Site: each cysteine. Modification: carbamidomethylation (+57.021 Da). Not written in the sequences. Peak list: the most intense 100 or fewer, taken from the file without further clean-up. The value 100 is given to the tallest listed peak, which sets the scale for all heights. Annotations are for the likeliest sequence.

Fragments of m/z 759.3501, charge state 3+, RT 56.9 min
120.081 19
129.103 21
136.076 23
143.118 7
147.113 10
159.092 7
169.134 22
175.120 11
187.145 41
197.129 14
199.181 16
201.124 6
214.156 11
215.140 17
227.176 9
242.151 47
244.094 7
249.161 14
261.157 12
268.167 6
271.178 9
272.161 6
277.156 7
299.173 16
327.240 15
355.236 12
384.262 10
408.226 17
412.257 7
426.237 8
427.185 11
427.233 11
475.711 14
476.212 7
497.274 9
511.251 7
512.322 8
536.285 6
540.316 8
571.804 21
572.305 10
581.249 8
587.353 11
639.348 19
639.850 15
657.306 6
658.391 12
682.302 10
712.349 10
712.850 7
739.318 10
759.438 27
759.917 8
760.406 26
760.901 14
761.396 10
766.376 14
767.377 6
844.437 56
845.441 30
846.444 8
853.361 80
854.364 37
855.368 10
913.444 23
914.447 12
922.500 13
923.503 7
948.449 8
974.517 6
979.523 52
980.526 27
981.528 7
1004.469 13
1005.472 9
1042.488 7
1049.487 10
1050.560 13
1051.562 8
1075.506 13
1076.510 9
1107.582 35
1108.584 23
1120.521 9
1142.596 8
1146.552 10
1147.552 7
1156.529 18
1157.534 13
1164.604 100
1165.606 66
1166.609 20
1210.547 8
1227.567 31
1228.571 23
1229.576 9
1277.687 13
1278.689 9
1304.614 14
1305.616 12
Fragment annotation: 147.113 = y1 +K, 261.157 = y2 +N, 408.226 = y3 +F, 536.285 = y4 +Q, 766.376 = y6 +TE, 913.444 = y7 +F, 1042.488 = y8 +E, 1156.529 = y9 +N, 1227.567 = y10 +A, 712.349 = y12++ +PV, 581.249 = b5, 682.302 = b6 +T, 739.318 = b7 +G, 853.361 = b8 +N, 427.185 = b8++, 475.711 = b9++ +P, 1049.487 = b10 +V, 1120.521 = b11 +A, 129.103 = y1-H2O, 1210.547 = y10-NH3, 268.167 = int. PVA, 511.251 = int. PVANE, 120.081 = imm F, 159.092 = imm W, 476.212 = b9++ iso1, 712.850 = y12++ iso1, 767.377 = y6 iso1, 854.364 = b8 iso1, 855.368 = b8 iso2, 914.447 = y7 iso1, 1157.534 = y9 iso1, 1228.571 = y10 iso1, 1229.576 = y10 iso2
Sequences that fit:
- HEGAWTGNPVANEFTEQFNK (confidence 99%)
Chemical formula: C101H142N28O33
Calculated monoisotopic mass: 2275.0294 Da
Precursor error: -0.4 ppm
Stretches of unproven order: H1-W5, T15-E16
Probable co-eluting peptide: AGIIGGAGYTAGELIR, charge 2, m/z 759.92; its peaks: 175.120 = y1, 242.151 = b3, 355.236 = b4, 412.257 = b5, 540.316 = b7, 587.353 = y5, 658.391 = y6, 759.438 = y7, 760.406 = b9, 922.500 = y8, 979.523 = y9, 1050.560 = y10, 1107.582 = y11, 1164.604 = y12, 1277.687 = y13

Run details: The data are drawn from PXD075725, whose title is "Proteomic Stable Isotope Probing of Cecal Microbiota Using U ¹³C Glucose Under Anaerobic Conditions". Recorded for this sample: organism: mouse cecal microbiota; treatment: 100% U-13C glucose labelling; medium: deoxygenated M9 medium with 0.3 g/L sodium thioglycolate; setting: anaerobic incubation. The digesting enzyme was trypsin. MS2 spectra: HCD, acquired on Orbitrap Fusion Lumos.